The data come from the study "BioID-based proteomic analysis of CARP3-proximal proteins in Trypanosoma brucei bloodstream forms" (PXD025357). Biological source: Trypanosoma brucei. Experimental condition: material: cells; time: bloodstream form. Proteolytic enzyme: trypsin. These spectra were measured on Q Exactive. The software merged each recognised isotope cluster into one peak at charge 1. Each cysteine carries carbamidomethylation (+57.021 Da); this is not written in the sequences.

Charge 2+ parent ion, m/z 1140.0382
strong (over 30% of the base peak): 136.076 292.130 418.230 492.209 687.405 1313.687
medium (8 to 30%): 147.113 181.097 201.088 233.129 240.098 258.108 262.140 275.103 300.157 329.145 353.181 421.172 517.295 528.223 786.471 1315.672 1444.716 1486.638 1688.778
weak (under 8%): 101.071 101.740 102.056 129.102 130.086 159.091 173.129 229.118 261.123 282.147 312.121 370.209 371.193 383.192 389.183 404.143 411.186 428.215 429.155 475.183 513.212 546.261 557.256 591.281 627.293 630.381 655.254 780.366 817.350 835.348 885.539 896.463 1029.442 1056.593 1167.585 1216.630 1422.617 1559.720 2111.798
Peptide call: YQEAVEDMPCGNVVGLVGVDK
Conf.: 99%
PTMs: only the fixed ones
Calculated mass: 2278.0610 Da
Cleavages seen: 16 of 20
Order taken from the database: Y1-Q2, E6-D7, G11-N12, G18-V19
Peak identities: 101.071 Q immonium; 102.056 E immonium; 129.102 y1-H2O; 130.086 y1-NH3; 136.076 Y immonium; 147.113 y1; 201.088 int(EA); 229.118 int(VE); 240.098 int(QE-H2O); 258.108 int(QE); 262.140 y2; 275.103 b2-NH3; 282.147 int(EAV-H2O); 292.130 b2; 300.157 int(EAV); 329.145 int(QEA); 370.209 int(GNVV); 371.193 int(VGVD); 404.143 b3-NH3; 418.230 y4; 421.172 b3; 428.215 int(QEAV); 429.155 int(PCGN); 475.183 b4-NH3; 492.209 b4; 517.295 y5; 528.223 int(PCGNV); 591.281 b5; 627.293 int(PCGNVV); 630.381 y6; 687.405 y7; 786.471 y8; 835.348 b7; 885.539 y9; 1056.593 y11; 1216.630 y12; 1313.687 y13; 1444.716 y14; 1688.778 y16